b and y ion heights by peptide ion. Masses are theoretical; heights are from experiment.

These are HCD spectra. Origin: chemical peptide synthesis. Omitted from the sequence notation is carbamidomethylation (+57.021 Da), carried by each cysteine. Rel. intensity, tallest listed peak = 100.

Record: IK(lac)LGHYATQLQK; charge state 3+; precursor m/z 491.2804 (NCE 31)
147.113 100 y1
275.171 14 y2
311.190 21 b5^2+
314.207 56 b2
388.255 11 y3
428.240 22 b7^2+
478.764 5 b8^2+
484.313 3 b4
494.764 20 y8^2+
516.314 19 y4
523.275 38 y9^2+
542.793 4 b9^2+
579.817 77 y10^2+
617.362 47 y5
621.372 34 b5
663.364 3 b11^2+
679.875 73 y11^2+
688.399 60 y6
784.435 6 b6
851.462 32 y7
956.520 1 b8
988.521 1 y8
1045.542 13 y9
1084.579 16 b9
1197.663 9 b10

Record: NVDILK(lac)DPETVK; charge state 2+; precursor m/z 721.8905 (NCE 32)
147.113 21 y1
214.119 100 b2
246.181 8 y2
329.146 88 b3
347.229 17 y3
442.230 23 b4
444.737 2 y7^2+
501.279 1 y8^2+
555.314 23 b5
573.324 73 y5
615.335 7 y10^2+
688.351 34 y6
755.430 1 b6
870.457 3 b7
888.467 27 y7
1001.551 22 y8
1114.635 1 y9
1229.662 6 y10
1296.668 1 b11
1328.731 1 y11

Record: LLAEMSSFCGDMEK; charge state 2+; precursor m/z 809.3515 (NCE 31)
147.113 72 y1
227.175 100 b2
276.155 70 y2
298.213 34 b3
407.196 11 y3
427.255 20 b4
443.675 1 y7^2+
487.191 8 y8^2+
522.223 19 y4
579.244 10 y5
596.228 3 y10^2+
645.328 5 b6
739.275 32 y6
879.428 1 b8
886.343 23 y7
973.375 31 y8
1060.407 72 y9
1191.448 34 y10
1211.507 2 b11
1320.490 10 y11
1391.528 63 y12

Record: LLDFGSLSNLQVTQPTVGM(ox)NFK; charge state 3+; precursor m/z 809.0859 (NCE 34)
147.113 12 y1
227.175 20 b2
294.181 4 y2
342.202 28 b3
408.224 11 y3
455.229 15 y8^2+
546.292 3 b5
612.281 36 y5
633.324 12 b6
711.349 13 y6
746.408 8 b7
812.397 9 y7
833.440 4 b8
909.450 100 y8
947.483 17 b9
1060.567 17 b10
1138.556 17 y10
1188.626 5 b11
1237.625 11 y11

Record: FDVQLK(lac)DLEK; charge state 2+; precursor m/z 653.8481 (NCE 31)
147.113 23 y1
263.103 100 b2
276.155 13 y2
352.695 1 y5^2+
362.171 20 b3
389.239 16 y3
409.237 2 y6^2+
473.266 3 y7^2+
490.230 10 b4
504.266 32 y4
516.274 1 b8^2+
522.800 3 y8^2+
580.314 1 y9^2+
603.314 4 b5
704.383 53 y5
803.430 3 b6
817.467 79 y6
918.457 1 b7
945.525 39 y7
1031.541 1 b8
1044.594 23 y8
1159.620 16 y9
1160.583 1 b9

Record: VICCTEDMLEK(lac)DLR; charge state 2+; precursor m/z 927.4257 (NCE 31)
175.119 44 y1
213.160 45 b2
288.203 100 y2
373.190 8 b3
403.230 44 y3
533.221 2 b4
603.346 46 y4
732.389 65 y5
845.473 63 y6
976.513 64 y7
1091.540 74 y8
1220.583 41 y9
1251.505 2 b10
1321.630 76 y10

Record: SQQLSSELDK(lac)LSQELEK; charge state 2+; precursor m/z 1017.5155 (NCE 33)
147.113 28 y1
216.098 88 b2
276.155 12 y2
344.156 78 b3
389.239 17 y3
457.241 12 b4
518.282 18 y4
646.341 21 y5
733.373 100 y6
846.457 39 y7
1046.573 37 y8
1161.600 24 y9
1274.684 28 y10
1403.726 21 y11
1490.758 27 y12
1577.791 49 y13
1690.875 22 y14